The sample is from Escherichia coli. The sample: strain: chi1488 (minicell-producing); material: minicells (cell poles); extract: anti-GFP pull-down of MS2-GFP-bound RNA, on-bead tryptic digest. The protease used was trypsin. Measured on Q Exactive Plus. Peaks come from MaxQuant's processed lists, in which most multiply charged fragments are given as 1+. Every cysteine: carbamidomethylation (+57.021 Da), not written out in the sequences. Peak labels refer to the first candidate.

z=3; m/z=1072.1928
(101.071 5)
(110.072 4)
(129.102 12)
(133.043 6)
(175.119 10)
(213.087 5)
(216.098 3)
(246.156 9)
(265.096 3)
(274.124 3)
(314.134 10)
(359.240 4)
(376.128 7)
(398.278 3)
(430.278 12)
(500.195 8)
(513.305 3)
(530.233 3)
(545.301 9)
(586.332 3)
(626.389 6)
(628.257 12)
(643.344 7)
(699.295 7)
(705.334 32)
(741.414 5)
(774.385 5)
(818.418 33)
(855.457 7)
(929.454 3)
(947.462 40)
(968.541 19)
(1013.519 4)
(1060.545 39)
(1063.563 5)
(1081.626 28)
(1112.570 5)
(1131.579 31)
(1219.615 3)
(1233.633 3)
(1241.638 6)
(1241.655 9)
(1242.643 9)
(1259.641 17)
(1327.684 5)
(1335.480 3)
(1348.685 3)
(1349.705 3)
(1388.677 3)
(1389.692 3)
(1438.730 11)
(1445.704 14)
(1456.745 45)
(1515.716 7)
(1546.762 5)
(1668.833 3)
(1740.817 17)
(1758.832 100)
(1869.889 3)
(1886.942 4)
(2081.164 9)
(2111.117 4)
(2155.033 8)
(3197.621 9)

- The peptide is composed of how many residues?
  It contains 29 residues.

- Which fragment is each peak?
  - 175.119: y1 +R
- 246.156: y2 +A
- 359.240: y3 +L
- 430.278: y4 +A
- 545.301: y5 +D
- 705.334: y6 +C
- 818.418: y7 +I
- 947.462: y8 +E
- 1060.545: y9 +L
- 1131.579: y10 +A
- 1259.641: y11 +Q
- 1388.677: y12 +E
- 1445.704: y13 +G
- 1546.762: y14 +T
- 1758.832: y16 +PD
- 398.278: b4
- 513.305: b5 +D
- 626.389: b6 +I
- 741.414: b7 +D
- 855.457: b8 +N
- 968.541: b9 +L
- 1081.626: b10 +L
- 1241.655: b11 +C
- 1456.745: b13 +SQ
- 1668.833: b15 +PD
- 2155.033: b20
- 929.454: y8-18
- 1241.638: y11-18
- 1740.817: y16-18
- 1438.730: b13-18
- 213.087: int. PD
- 216.098: int. SQ
- 274.124: int. LC
- 314.134: int. PDT
- 376.128: int. CSQ
- 500.195: int. PDTGE
- 628.257: int. PDTGEQ
- 101.071: immonium Q
- 133.043: immonium C(cam)
- 1242.643: y11-18 M+1
- 1389.692: y12 M+1

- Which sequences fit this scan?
  KLGVDIDNLLCSQPDTGEQALEICDALAR (high)

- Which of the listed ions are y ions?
  y1, y2, y3, y4, y5, y6, y7, y8, y9, y10, y11, y12, y13, y14 and y16.

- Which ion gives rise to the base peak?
  Ion: y16. m/z: 1758.832. Corresponds to the last 16 residues (PDTGEQALEICDALAR), charge 1+.

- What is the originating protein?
  Protein RecA (recA, P0A7G8), residues 107 to 135.